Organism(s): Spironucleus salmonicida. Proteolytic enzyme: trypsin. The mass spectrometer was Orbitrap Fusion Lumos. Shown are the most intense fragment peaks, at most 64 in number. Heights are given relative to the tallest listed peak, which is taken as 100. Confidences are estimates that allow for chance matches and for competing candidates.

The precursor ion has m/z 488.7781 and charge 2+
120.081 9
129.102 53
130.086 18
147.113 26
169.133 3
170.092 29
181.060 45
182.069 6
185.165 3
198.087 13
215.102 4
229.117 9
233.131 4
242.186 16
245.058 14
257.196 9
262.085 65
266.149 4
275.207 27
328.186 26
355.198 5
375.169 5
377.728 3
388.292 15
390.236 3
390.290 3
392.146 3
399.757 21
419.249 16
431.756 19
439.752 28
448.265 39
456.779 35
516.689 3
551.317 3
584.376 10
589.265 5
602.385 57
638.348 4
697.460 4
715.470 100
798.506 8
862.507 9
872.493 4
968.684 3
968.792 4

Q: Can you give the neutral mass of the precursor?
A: Take the m/z, subtract 1.00728, multiply what remains by 2, and you get 975.542 Da.

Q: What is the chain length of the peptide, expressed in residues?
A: Its length is 8 residues.

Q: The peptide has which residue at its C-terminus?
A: The residue is lysine (K).

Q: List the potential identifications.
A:
- NM(+15.99)IDVLKK | 0.99

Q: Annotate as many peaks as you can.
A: 129.102 -> y_1-H2O, 130.086 -> y_1-NH3, 147.113 -> y_1, 198.087 -> b_2-CH4SO, 215.102 -> int. DV, 229.117 -> int. ID, 242.186 -> int. LK, 245.058 -> b_2-NH3, 257.196 -> y_2-H2O, 262.085 -> b_2, 275.207 -> y_2, 328.186 -> int. IDV, 375.169 -> b_3, 388.292 -> y_3, 399.757 -> y_7-CH4SO^2, 431.756 -> y_7^2, 456.779 -> p-CH4SO^2, 584.376 -> y_5-H2O, 589.265 -> b_5, 602.385 -> y_5, 638.348 -> b_6-CH4SO, 697.460 -> y_6-H2O, 715.470 -> y_6, 798.506 -> y_7-CH4SO, 862.507 -> y_7

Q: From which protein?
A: Annexin (SS50377_24217, A0A9P8RZ38), residues 80 to 87 (not unique: other genes encoding it, 1).

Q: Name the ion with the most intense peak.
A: m/z 715.470: y_6, the last 6 residues (IDVLKK), charge 1+.

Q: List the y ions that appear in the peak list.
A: y1, y2, y3, y5, y6 and y7.

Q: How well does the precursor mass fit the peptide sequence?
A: Against the calculated m/z of 488.7784, the error is -0.7 ppm.